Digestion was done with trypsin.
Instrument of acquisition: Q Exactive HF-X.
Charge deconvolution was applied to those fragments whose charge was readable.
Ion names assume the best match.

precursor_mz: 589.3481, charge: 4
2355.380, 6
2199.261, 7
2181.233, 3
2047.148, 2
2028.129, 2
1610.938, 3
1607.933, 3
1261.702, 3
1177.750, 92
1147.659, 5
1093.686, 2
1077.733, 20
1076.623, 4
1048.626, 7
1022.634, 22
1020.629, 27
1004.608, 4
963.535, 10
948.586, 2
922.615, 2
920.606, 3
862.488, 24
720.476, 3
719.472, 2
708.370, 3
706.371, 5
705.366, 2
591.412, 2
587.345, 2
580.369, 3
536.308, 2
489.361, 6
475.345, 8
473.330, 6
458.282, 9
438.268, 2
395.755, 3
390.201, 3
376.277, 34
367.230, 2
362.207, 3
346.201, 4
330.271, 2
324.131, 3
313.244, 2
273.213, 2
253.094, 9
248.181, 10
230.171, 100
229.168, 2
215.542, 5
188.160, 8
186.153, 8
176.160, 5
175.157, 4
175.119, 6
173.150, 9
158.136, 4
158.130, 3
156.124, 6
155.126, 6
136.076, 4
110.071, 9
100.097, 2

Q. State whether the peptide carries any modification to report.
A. Yes, a TMT 6/10/11-plex tag on the N-terminus, carbamidomethylation on C1, a TMT 6/10/11-plex tag on K2, carbamidomethylation on C8, a TMT 6/10/11-plex tag on K10 and a TMT 6/10/11-plex tag on K12.

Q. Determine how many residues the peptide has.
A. 12 residues long.

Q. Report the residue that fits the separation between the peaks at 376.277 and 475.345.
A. The spacing of 99.068 matches valine (V), whose residue mass is 99.068.

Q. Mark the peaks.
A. 376.277 is y1 +K(+229.16), 475.345 is y2 +V, 1093.686 is y5 +C(+57.02)TK(+229.16), 1607.933 is y10, 390.201 is b1 +(+229.16)-C(+57.02), 862.488 is b3 +K(+229.16)D, 963.535 is b4 +T, 1076.623 is b5 +L, 1147.659 is b6 +A, 1261.702 is b7 +N, 362.207 is a1, 719.472 is a2, 1048.626 is a5, 230.171 is tag ion

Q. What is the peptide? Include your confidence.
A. (+229.16)-C(+57.02)K(+229.16)DTLANC(+57.02)TK(+229.16)VK(+229.16)
Match probability: 99%

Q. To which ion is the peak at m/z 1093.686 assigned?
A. m/z: 1093.686 | Ion: y5 | Description: the last 5 residues (CTKVK), charge 1+

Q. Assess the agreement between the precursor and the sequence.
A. Calculated m/z 589.3481 implies an error of 0.0 ppm.

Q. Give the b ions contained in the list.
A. b1, b3, b4, b5, b6 and b7.

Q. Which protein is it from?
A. Rho guanine nucleotide exchange factor 2 (ARHGEF2, Q92974), residues 79 to 90.